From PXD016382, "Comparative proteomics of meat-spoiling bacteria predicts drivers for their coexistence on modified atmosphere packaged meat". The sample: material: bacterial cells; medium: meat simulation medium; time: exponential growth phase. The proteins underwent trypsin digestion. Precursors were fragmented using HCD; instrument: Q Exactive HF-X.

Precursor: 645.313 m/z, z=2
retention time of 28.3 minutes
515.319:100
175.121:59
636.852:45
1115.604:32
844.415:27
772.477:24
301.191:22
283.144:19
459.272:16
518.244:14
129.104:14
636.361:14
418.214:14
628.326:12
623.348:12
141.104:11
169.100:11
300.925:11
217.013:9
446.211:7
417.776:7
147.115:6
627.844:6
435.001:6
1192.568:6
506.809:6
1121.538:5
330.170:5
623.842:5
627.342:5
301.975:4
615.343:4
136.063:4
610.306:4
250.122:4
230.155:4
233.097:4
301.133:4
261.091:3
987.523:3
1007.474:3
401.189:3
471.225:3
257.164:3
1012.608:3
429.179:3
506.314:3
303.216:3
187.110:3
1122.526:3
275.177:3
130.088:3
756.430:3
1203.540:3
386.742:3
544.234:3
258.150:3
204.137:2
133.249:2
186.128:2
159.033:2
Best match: PANYPEDTTPGK (very strong)
Modifications: none; Formula: C56H84N14O21; Matched intensity: 26%; Measured neutral mass: 1288.611 Da; Order not fixed by the main ion series: P5-T9
Peak assignments: 129.104 -> y1-18, 130.088 -> y1-17, 141.104 -> a2, 147.115 -> y1, 169.100 -> b2, 186.128 -> y2-18, 187.110 -> y2-17, 204.137 -> y2, 283.144 -> b3, 301.191 -> y3, 418.214 -> a4, 429.179 -> b4-17, 446.211 -> b4, 844.415 -> y8, 1007.474 -> y9, 1121.538 -> y10, 1192.568 -> y11